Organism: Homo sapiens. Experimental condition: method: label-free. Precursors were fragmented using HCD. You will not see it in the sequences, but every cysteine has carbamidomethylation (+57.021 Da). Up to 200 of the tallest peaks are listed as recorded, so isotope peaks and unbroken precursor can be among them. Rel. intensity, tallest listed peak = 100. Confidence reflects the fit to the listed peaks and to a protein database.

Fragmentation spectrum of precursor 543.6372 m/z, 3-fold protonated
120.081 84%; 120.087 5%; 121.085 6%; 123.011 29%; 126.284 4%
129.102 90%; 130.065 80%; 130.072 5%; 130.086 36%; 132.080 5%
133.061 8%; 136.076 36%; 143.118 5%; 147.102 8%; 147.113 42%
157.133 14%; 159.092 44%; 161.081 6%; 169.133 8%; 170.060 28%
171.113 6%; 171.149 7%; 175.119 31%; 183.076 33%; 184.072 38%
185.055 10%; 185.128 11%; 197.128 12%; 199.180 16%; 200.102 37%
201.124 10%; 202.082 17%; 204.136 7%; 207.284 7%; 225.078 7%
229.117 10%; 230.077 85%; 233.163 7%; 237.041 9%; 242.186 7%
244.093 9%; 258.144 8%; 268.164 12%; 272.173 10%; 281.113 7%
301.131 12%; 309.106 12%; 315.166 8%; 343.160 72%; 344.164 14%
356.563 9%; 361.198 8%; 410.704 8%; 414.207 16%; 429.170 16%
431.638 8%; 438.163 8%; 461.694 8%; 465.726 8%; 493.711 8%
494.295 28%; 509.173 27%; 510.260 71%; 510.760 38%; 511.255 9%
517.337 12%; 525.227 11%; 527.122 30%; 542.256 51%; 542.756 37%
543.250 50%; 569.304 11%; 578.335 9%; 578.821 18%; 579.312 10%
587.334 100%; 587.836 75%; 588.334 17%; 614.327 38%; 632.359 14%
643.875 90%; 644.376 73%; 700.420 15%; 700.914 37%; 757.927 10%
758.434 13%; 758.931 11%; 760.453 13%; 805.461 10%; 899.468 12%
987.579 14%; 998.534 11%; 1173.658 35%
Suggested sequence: NDLIWNIKDELKK
P(correct): 99%
Share of listed intensity explained: 43% | Organism: Homo sapiens | Stretches of unproven order: N6-I7, E10-K12
Labelled peaks: 129.102 (y1-H2O+), 130.086 (y1-NH3+), 147.113 (y1+), 159.092 (W immonium), 202.082 (a2+), 230.077 (b2+), 315.166 (a3+), 343.160 (b3+), 344.164 (b3+ 13C), 494.295 (y8++), 517.337 (y4+), 578.821 (y9-NH3++), 587.334 (y9++), 587.836 (y9++ 13C), 588.334 (y9++ 13C2), 632.359 (y5+), 643.875 (y10++), 644.376 (y10++ 13C), 700.420 (y11++), 757.927 (y12++), 758.434 (y12++ 13C), 758.931 (y12++ 13C2), 760.453 (y6+), 987.579 (y8+), 1173.658 (y9+)